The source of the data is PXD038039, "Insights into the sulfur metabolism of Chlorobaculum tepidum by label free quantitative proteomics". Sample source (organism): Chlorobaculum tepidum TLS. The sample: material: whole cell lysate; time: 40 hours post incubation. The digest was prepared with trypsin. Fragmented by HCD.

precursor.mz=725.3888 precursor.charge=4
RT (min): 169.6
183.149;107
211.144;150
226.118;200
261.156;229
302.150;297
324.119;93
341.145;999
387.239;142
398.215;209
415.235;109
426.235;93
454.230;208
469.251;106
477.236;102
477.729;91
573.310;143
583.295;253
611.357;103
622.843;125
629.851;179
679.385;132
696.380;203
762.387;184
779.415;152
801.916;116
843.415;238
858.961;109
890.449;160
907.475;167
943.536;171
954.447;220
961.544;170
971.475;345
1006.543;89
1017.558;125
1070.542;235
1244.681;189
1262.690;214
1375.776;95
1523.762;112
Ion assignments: 261.156: y_3 +GGK, 398.215: y_4 +H, 469.251: y_5 +A, 583.295: y_6 +N, 696.380: y_7 +I, 843.415: y_8 +M[Oxidation], 971.475: y_9 +Q, 1070.542: y_10 +V, 1523.762: y_14, 762.387: y_14(2+), 211.144: b_2 +IP, 415.235: b_4 +GF, 1375.776: b_14, 779.415: y_8-CH4SO, 907.475: y_9-CH4SO, 954.447: y_9-NH3, 477.729: y_9-NH3(2+), 1006.543: y_10-CH4SO, 629.851: b_13-H2O(2+), 679.385: b_14-H2O(2+), 183.149: a_2, 387.239: a_4, 226.118: internal PQ, 302.150: internal PGF, 341.145: internal PQD, 454.230: internal PQDL, 611.357: internal PGFPIV
Leading candidate: IPGFPIVLHGASSVPQDLVQM[Oxidation]INAHGGK [good, 90%]
Modified residues: oxidation on M21
Precursor mass error: +1.3 ppm
Share of listed intensity explained: 75%
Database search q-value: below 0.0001
Order not fixed by the main ion series: I1-P2, G3-F4, P5-V14, P15-L18, G26-K28